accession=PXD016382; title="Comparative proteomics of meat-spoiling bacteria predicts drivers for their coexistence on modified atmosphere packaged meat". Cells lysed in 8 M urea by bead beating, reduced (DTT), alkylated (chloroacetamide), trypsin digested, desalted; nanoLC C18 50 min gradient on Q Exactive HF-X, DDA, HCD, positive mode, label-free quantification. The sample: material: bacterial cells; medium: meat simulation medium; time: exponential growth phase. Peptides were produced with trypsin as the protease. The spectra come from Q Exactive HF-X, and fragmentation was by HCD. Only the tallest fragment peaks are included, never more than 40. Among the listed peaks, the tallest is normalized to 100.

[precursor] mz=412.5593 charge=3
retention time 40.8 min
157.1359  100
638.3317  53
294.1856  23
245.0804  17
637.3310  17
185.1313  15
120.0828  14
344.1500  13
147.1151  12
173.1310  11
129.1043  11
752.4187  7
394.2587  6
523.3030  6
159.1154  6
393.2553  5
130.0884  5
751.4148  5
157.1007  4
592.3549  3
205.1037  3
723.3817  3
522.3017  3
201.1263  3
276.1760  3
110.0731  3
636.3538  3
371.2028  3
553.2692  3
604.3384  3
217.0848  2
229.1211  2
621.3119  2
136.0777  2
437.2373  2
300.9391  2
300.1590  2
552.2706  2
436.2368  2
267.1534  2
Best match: TVFFHSLQEK (prob. 55%) or another sequence or form (prob. 45%)
Labelled peaks:
- 120.0828: immonium F
- 147.1151: y(1)
- 173.1310: a(2)
- 130.0884: y(1)-NH3
- 723.3817: y(6)-H2O
- 201.1263: b(2)
- 110.0731: immonium H
- 371.2028: y(6)^2
- 604.3384: y(5)